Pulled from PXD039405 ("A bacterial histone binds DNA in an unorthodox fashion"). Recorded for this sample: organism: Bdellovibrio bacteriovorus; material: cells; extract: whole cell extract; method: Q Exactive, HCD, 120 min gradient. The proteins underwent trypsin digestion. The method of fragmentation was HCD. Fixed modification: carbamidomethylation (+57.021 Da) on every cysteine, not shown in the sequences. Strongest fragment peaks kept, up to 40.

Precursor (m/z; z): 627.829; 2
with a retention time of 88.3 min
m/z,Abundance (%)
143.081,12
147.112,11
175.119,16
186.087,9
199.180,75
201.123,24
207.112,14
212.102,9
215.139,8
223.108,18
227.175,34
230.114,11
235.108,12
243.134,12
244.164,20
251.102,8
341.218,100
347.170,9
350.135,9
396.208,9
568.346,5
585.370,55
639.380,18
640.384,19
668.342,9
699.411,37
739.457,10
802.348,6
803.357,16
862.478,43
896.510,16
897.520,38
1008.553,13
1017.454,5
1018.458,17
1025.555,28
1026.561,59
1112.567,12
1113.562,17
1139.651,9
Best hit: AASYYNPSLLR
Assignment confidence: near certain, 99%
Modified residues: none
Formula: C57H87N15O17
Intensity explained: 29%
Peaks accounted for: 143.081: b(2); 175.119: y(1); 212.102: b(3)-H2O; 230.114: b(3); 568.346: y(5)-NH3; 585.370: y(5); 699.411: y(6); 862.478: y(7); 1025.555: y(8); 1112.567: y(9); 1113.562: y(9) M+1